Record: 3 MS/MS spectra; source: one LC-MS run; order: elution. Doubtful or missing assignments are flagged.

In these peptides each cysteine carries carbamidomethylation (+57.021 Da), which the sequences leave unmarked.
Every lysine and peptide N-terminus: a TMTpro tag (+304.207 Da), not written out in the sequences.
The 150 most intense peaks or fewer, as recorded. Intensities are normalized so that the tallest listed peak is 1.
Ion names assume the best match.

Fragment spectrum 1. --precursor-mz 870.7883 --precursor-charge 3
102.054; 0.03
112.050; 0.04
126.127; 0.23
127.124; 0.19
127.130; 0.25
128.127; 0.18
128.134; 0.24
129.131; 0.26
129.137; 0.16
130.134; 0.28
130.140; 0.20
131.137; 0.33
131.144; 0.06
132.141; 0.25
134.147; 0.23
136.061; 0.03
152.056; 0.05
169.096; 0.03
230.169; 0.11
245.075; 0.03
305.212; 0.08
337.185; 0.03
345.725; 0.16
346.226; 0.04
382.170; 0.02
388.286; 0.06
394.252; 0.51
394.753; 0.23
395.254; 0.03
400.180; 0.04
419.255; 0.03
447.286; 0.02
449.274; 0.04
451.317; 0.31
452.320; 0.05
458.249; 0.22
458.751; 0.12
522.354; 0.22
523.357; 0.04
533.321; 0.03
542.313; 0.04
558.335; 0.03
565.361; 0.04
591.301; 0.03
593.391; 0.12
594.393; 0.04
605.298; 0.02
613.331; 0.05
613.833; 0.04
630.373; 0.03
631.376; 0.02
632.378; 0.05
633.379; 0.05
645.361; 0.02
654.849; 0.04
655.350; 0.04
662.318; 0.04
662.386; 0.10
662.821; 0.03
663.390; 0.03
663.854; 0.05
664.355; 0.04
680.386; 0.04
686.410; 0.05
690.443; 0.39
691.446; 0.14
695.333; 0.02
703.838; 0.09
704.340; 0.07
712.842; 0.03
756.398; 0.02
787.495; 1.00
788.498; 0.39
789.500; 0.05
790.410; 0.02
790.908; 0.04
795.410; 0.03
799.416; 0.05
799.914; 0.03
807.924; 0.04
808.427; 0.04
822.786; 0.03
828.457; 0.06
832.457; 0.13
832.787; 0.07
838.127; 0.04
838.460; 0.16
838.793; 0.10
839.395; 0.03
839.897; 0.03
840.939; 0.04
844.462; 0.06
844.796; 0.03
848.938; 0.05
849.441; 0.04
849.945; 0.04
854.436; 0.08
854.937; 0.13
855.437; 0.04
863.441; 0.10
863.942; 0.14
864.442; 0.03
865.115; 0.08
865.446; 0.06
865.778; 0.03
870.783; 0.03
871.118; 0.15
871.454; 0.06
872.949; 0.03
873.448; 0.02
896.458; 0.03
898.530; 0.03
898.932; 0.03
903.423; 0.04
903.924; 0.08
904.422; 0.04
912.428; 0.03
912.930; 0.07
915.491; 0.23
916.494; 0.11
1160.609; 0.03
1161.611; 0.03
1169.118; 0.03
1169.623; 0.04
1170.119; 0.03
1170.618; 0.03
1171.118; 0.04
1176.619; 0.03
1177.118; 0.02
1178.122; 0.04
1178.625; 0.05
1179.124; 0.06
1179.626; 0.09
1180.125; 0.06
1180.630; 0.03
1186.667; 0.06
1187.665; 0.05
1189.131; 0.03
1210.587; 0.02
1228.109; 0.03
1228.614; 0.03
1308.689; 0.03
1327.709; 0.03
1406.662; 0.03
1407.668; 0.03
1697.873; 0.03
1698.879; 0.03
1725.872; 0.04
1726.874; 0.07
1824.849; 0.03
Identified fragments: y1 +K 451.317 | y2 +A 522.354 | y3 +A 593.391 | y4 +P 690.443 | y4++ 345.725 | y5 +P 787.495 | y5++ 394.252 | y9 1186.667 | b1 +N 419.255 | b3 +SR 662.386 | b8++ 605.298 | b9++ +N 662.318 | b10++ +T 712.842 | b14++ 912.428 | y6-NH3 898.530 | b3-NH3 645.361 | b5-H2O 828.457 | b6-H3PO4 915.491 | b6-H3PO4++ 458.249 | b9-H3PO4++ 613.331 | b10-H2O 1406.662 | b10-H3PO4++ 663.854 | b10-H2O++ 703.838 | b13-H3PO4++ 799.416 | b13-H2O++ 839.395 | b14-H3PO4 1725.872 | b14-H3PO4++ 863.441 | b14-H2O++ 903.423 | p-H3PO4+++ 838.127 | p-NH3+++ 865.115 | p+++ 870.783 | internal-PA 169.096 | internal-PPAA 337.185 | internal-NTPS 400.180 | tag ion 305.212 | reporter 126.127 | reporter 127.124 | reporter 127.130 | reporter 128.127 | reporter 128.134 | reporter 129.131 | reporter 129.137 | reporter 130.134 | reporter 130.140 | reporter 131.137 | reporter 131.144 | reporter 132.141 | reporter 134.147 | y4++ M+1 346.226 | y5++ M+1 394.753 | y5++ M+2 395.254 | y1 M+1 452.320 | b6-H3PO4++ M+1 458.751 | y2 M+1 523.357 | y3 M+1 594.393 | b9-H3PO4++ M+1 613.833 | b9++ M+1 662.821 | b3 M+1 663.390 | b10-H3PO4++ M+1 664.355 | y4 M+1 691.446 | b10-H2O++ M+1 704.340 | y5 M+1 788.498 | y5 M+2 789.500 | b13-H3PO4++ M+1 799.914 | b13-H2O++ M+1 839.897 | b14-H3PO4++ M+1 863.942 | b14-H3PO4++ M+2 864.442 | p-NH3+++ M+1 865.446 | p-NH3+++ M+2 865.778 | b14-H2O++ M+1 903.924 | b14-H2O++ M+2 904.422 | b14++ M+1 912.930 | b6-H3PO4 M+1 916.494 | y9 M+1 1187.665 | b10-H2O M+1 1407.668 | b14-H3PO4 M+1 1726.874
Match: NSRPSS(ph)PVNTPSSQPPAAK
How sure: 75%
Lower-ranked matches: NSRPS(ph)SPVNTPSSQPPAAK, 20%
Localization is not certain.
Neutral mass: 2609.343 Da

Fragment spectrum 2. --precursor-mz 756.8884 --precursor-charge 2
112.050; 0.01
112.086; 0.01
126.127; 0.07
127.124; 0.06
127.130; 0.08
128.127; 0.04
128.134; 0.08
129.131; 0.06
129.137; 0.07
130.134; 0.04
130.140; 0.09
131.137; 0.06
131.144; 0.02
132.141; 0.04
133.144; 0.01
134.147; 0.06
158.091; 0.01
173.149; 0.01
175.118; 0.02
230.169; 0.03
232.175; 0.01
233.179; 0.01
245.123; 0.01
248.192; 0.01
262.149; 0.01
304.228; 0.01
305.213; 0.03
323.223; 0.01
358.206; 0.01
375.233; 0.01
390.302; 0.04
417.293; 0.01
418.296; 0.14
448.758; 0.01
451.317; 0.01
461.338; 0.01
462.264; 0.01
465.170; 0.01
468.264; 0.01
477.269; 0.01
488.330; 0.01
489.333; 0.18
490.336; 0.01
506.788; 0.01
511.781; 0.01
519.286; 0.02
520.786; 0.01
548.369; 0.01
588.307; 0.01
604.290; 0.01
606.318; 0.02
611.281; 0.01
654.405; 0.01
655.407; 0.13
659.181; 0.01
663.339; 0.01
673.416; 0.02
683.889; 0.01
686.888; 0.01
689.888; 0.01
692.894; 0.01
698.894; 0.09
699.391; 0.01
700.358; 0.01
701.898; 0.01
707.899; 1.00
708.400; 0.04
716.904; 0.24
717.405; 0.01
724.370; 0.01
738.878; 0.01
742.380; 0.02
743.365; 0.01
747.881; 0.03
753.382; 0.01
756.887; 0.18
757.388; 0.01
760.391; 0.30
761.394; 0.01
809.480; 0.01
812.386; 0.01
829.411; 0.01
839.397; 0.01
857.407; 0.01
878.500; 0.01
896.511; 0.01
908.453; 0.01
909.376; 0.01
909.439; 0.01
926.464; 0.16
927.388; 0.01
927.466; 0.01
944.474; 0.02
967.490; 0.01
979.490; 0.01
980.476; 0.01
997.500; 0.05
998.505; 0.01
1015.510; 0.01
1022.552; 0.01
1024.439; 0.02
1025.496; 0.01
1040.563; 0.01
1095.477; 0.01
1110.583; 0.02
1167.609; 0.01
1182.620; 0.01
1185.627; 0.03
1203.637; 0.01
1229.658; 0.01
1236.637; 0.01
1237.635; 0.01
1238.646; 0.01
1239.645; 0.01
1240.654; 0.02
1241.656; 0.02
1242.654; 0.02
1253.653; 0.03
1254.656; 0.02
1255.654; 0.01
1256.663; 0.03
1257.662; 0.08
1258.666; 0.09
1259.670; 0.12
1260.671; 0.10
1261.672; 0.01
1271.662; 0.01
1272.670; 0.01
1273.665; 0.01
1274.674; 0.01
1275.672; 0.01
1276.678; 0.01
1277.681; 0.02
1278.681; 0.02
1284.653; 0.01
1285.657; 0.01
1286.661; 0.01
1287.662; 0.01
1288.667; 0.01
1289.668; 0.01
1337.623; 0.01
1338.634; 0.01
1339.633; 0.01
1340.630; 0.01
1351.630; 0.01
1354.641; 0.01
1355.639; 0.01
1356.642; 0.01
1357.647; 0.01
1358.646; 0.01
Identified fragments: y1 +R 175.118 | y2 +S 262.149 | y3 +L 375.233 | y4 +S 462.264 | y5 +G 519.286 | y6 +S 606.318 | y7 +G 663.339 | y8 +P 760.391 | y9 +S(ph) 927.388 | y10 +P 1024.439 | y11 +A 1095.477 | b1 +L 418.296 | b2 +A 489.333 | b4 +PS(ph) 753.382 | y1-NH3 158.091 | y2-NH3 245.123 | y3-NH3 358.206 | y6-H2O 588.307 | y8-H2O 742.380 | y8-NH3 743.365 | y9-H3PO4 829.411 | y9-H2O 909.376 | y10-H3PO4 926.464 | y11-H3PO4 997.500 | b4-H3PO4 655.407 | b6-H3PO4 809.480 | b7-H3PO4 896.511 | b9-H3PO4 1040.563 | a1 390.302 | a2 461.338 | p-H3PO4++ 707.899 | p-H2O++ 747.881 | p++ 756.887 | imm(R-NH3) 112.086 | tag ion 305.213 | reporter 126.127 | reporter 127.124 | reporter 127.130 | reporter 128.127 | reporter 128.134 | reporter 129.131 | reporter 129.137 | reporter 130.134 | reporter 130.140 | reporter 131.137 | reporter 131.144 | reporter 132.141 | reporter 133.144 | reporter 134.147 | b2 M+1 490.336 | p-H3PO4++ M+1 708.400 | p++ M+1 757.388 | y8 M+1 761.394 | y10-H3PO4 M+1 927.466 | y11-H3PO4 M+1 998.505
Match: LAPS(ph)PGSGSLSR
How sure: 99%
Error: -3.1 ppm
Neutral mass: 1511.762 Da

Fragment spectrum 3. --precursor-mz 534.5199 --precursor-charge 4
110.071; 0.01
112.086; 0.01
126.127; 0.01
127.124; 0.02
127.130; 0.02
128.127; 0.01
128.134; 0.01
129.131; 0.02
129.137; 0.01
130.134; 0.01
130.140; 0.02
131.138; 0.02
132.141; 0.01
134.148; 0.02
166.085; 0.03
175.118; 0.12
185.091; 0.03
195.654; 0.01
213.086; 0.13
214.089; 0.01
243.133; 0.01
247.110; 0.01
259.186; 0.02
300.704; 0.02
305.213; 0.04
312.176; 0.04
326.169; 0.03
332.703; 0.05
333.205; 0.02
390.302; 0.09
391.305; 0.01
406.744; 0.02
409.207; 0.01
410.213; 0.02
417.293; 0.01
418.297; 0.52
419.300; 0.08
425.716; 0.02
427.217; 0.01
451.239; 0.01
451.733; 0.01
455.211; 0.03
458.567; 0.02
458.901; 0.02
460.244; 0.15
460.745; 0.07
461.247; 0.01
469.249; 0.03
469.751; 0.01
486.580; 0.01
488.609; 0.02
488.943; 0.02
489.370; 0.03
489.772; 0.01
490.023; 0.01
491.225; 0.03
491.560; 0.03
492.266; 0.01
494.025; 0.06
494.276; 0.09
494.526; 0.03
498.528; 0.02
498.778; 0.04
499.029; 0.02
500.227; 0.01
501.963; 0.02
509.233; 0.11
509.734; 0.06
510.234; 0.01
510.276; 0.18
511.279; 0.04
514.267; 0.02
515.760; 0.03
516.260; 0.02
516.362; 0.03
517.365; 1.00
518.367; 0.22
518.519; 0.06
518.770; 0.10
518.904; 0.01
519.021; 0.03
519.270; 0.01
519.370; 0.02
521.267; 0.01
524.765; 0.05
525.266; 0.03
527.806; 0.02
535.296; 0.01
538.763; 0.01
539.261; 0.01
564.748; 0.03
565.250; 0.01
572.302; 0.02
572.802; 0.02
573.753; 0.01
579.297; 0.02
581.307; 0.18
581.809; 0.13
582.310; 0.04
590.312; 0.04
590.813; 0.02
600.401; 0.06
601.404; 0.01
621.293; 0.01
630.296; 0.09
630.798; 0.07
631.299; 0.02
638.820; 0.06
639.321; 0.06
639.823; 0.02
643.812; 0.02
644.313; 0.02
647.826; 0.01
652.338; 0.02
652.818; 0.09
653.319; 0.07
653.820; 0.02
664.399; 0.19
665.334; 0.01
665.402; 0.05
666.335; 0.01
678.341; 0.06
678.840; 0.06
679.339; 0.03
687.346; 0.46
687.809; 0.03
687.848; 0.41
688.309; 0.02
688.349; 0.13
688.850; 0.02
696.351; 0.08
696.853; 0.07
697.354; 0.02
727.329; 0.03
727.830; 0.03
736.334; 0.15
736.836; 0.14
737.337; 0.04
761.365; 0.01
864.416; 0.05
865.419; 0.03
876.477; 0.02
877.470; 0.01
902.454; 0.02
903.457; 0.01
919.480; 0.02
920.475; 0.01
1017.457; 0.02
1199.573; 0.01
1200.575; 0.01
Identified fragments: y1 +R 175.118 | y2 +H 312.176 | y4 +PT 510.276 | y8 1017.457 | y8++ 509.233 | y9++ +E 573.753 | y10++ +L 630.296 | y11++ +D 687.809 | y12++ +P 736.334 | y12+++ 491.225 | b1 +I 418.297 | b2 +V 517.365 | b3 +M(ox) 664.399 | b5 +PD 876.477 | y4-H2O 492.266 | y5-H3PO4 579.297 | y8-H3PO4 919.480 | y8-H3PO4++ 460.244 | y8-H2O++ 500.227 | y9-H3PO4++ 524.765 | y9-H2O++ 564.748 | y10-H3PO4++ 581.307 | y10-H2O++ 621.293 | y11-H3PO4++ 638.820 | y12-H3PO4++ 687.346 | y12-H2O++ 727.329 | b3-CH4SO 600.401 | a1 390.302 | a2 489.370 | p-CH4SO++++ 518.519 | internal-PS 185.091 | internal-PD 213.086 | internal-LE 243.133 | internal-VM(ox) 247.110 | internal-PDL 326.169 | internal-LEPS 427.217 | internal-PDLE 455.211 | imm(H) 110.071 | imm(R-NH3) 112.086 | tag ion 305.213 | reporter 126.127 | reporter 127.124 | reporter 127.130 | reporter 128.127 | reporter 128.134 | reporter 129.131 | reporter 129.137 | reporter 130.134 | reporter 130.140 | reporter 131.138 | reporter 132.141 | reporter 134.148 | internal-PD M+1 214.089 | a1 M+1 391.305 | b1 M+1 419.300 | y8-H3PO4++ M+1 460.745 | y8-H3PO4++ M+2 461.247 | y12+++ M+1 491.560 | y8++ M+1 509.734 | y8++ M+2 510.234 | y4 M+1 511.279 | b2 M+1 518.367 | p-CH4SO++++ M+1 518.770 | p-CH4SO++++ M+2 519.021 | p-CH4SO++++ M+3 519.270 | y9-H3PO4++ M+1 525.266 | y9-H2O++ M+1 565.250 | y10-H3PO4++ M+1 581.809 | y10-H3PO4++ M+2 582.310 | b3-CH4SO M+1 601.404 | y10++ M+1 630.798 | y10++ M+2 631.299 | y11-H3PO4++ M+1 639.321 | y11-H3PO4++ M+2 639.823 | b3 M+1 665.402 | y12-H3PO4++ M+1 687.848 | y11++ M+1 688.309 | y12-H3PO4++ M+2 688.349 | y12-H3PO4++ M+3 688.850 | y12-H2O++ M+1 727.830 | y12++ M+1 736.836 | y12++ M+2 737.337
Match: IVM(ox)PDLEPSRS(ph)PTHR
How sure: 95%
Error: -2.9 ppm
Neutral mass: 2134.050 Da

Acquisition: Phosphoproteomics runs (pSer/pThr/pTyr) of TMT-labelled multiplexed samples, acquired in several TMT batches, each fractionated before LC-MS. Conditions of this sample: fraction: 1. The protease here was trypsin. Which fragmentation method? HCD.